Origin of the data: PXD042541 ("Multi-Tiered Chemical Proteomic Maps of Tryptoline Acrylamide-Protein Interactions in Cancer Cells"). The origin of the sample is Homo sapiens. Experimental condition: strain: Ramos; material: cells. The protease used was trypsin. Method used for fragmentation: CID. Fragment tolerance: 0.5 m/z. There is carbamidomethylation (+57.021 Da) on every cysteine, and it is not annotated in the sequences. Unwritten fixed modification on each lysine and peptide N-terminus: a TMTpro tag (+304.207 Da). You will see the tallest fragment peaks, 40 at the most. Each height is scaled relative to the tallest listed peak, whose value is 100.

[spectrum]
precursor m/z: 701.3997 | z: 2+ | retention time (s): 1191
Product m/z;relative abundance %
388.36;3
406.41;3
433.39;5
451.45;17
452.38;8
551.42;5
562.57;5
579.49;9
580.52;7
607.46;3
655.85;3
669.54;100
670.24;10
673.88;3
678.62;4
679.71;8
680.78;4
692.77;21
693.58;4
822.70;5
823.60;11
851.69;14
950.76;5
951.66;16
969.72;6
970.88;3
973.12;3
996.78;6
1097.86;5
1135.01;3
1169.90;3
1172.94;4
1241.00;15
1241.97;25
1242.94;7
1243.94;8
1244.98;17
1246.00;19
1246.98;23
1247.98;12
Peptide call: M[+15.9949]ALGEEK
Posterior probability: 55%
Lower-ranked matches: M[+15.9949]GALEEK, probability 5%; MDASLEK, probability 5%; other, probability 35%
The fragments do not clearly separate these candidates.
Observed mass: 1400.785 Da
Fragment ions, assuming the first: 451.45 [y1+], 580.52 [y2+], 950.76 [y6+], 452.38 [b1+], 822.70 [b5+], 951.66 [b6+], 433.39 [y1-H2O+], 562.57 [y2-H2O+], 692.77 [prec-H2O++]